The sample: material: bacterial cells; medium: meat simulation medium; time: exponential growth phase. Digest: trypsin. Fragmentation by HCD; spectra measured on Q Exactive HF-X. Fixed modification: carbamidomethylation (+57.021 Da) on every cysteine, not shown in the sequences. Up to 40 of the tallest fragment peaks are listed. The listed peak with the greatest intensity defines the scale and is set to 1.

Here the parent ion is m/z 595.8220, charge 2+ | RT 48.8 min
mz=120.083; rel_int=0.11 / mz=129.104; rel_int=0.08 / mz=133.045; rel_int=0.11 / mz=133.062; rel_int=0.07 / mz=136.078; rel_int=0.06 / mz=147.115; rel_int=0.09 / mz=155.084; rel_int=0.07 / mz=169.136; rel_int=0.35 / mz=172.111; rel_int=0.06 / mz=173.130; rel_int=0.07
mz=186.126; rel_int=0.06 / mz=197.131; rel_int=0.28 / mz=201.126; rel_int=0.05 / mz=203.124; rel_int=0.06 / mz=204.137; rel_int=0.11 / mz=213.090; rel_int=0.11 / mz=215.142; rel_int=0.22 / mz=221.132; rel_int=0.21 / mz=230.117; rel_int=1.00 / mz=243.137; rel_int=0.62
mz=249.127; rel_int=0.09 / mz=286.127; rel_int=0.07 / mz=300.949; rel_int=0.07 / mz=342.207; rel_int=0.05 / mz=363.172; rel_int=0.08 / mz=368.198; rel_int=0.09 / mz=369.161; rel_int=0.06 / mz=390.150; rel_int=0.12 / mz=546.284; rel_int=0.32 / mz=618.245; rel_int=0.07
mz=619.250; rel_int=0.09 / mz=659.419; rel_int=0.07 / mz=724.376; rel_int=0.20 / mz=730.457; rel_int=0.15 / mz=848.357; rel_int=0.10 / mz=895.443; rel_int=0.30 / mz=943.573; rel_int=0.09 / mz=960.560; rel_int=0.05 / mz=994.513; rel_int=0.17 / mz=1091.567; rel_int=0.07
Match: VPVGNPFFEGK
Probability correct: 0.99
PTMs: none
Theoretical neutral mass: 1189.6132 Da
Error: +13.7 ppm
Explained intensity: 36%
Species: Brochothrix thermosphacta
Peaks accounted for: imm. F (120.08); y1-H2O (129.10); y1 (147.12); a2 (169.14); y2-H2O (186.13); b2 (197.13); y2 (204.14); internal-PVGN (368.20); y10²⁺ (546.28); y6 (724.38); y8 (895.44); y9 (994.51); y10 (1091.57)
Likely co-fragmented peptide: TFNVALASQIK [z=2] - b2 (249.13); b3 (363.17); y6 (659.42); y7 (730.46); y9 (943.57)